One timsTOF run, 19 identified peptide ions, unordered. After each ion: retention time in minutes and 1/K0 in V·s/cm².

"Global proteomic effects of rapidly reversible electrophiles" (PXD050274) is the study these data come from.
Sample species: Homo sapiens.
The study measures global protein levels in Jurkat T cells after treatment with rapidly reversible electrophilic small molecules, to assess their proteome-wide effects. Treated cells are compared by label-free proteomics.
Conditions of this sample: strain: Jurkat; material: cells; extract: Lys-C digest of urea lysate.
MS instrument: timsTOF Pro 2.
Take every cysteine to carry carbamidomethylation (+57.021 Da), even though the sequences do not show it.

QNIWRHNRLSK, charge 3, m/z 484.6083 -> 1/K0 0.765, RT 16.1 min
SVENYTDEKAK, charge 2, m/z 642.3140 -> 1/K0 0.937, RT 15.5 min
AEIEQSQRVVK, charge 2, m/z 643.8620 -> 1/K0 0.963, RT 16.6 min
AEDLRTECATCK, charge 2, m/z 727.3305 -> 1/K0 0.967, RT 15.9 min
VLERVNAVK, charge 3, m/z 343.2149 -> 1/K0 0.712, RT 17.9 min
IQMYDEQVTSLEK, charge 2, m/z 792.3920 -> 1/K0 1.061, RT 30.7 min
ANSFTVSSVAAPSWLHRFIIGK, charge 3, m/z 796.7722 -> 1/K0 0.971, RT 42.8 min
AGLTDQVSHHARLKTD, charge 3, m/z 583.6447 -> 1/K0 0.871, RT 19.9 min
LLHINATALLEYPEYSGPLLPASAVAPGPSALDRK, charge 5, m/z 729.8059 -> 1/K0 1.046, RT 44.9 min
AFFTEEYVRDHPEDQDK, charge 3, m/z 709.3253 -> 1/K0 0.914, RT 27.0 min
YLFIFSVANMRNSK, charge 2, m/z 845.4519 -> 1/K0 1.135, RT 41.2 min
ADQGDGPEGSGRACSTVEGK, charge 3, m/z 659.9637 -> 1/K0 0.856, RT 15.8 min
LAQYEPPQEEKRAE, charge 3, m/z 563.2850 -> 1/K0 0.856, RT 19.4 min
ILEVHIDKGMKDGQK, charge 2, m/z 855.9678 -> 1/K0 1.114, RT 21.6 min
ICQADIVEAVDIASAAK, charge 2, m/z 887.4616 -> 1/K0 1.102, RT 40.5 min
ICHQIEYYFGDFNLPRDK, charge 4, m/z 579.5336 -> 1/K0 0.859, RT 36.4 min
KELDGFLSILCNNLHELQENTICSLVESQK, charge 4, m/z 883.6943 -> 1/K0 1.048, RT 55.3 min
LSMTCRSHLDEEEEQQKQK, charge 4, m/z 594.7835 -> 1/K0 0.850, RT 17.4 min
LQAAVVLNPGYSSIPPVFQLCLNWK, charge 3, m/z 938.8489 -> 1/K0 1.175, RT 52.7 min